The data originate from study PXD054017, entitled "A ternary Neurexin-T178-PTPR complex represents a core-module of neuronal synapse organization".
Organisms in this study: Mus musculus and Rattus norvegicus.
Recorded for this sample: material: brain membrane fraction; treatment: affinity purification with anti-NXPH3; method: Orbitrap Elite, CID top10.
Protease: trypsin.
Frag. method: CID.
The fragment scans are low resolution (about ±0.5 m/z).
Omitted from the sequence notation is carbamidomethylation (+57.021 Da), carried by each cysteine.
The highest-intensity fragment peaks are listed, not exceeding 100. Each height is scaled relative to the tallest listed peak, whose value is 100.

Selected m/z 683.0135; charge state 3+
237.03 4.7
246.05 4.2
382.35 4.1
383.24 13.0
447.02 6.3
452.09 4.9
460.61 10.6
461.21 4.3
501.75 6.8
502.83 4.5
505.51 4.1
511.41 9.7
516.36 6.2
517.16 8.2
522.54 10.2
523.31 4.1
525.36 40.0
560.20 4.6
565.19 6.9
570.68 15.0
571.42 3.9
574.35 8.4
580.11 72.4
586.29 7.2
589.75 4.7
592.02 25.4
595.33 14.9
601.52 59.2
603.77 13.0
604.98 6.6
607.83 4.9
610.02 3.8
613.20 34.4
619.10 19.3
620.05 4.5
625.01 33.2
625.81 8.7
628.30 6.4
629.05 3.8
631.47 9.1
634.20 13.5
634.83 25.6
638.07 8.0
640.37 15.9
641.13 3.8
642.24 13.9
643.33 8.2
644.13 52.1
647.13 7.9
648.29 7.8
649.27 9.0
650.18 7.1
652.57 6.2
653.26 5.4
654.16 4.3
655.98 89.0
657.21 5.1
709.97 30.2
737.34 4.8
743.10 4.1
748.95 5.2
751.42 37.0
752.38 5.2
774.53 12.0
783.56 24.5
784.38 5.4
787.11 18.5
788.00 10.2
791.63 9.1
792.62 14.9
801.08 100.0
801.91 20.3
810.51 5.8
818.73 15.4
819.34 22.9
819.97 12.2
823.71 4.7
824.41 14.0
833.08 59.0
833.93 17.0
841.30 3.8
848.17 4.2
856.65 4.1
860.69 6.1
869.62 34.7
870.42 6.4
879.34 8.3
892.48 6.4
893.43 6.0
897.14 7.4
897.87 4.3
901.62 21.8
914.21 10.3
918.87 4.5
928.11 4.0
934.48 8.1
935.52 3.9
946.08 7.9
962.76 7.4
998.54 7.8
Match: RPHRPFEEPTGNM(ox)VHVK (prob. 0.99)
PTMs: oxidation on M13
Elemental formula: C89H139N29O25S
Intensity explained: 24%
Observed mass: 2046.019 Da
Residues the ladder does not order: P2-F6, P9-N12, V16-K17
Fragment assignments: [(246.05, "y2+ +VK"), (383.24, "y3+ +H"), (998.54, "y9+"), (946.08, "y16++"), (791.63, "b6+"), (525.36, "b8++ +EE"), (709.97, "b12++"), (783.56, "b13++ +M(ox)"), (833.08, "b14++ +V"), (601.52, "b15+++ +H"), (644.13, "b5+ or b11-H2O++"), (774.53, "b13-H2O++ or b6-NH3+"), (901.62, "b15++ or y8+")]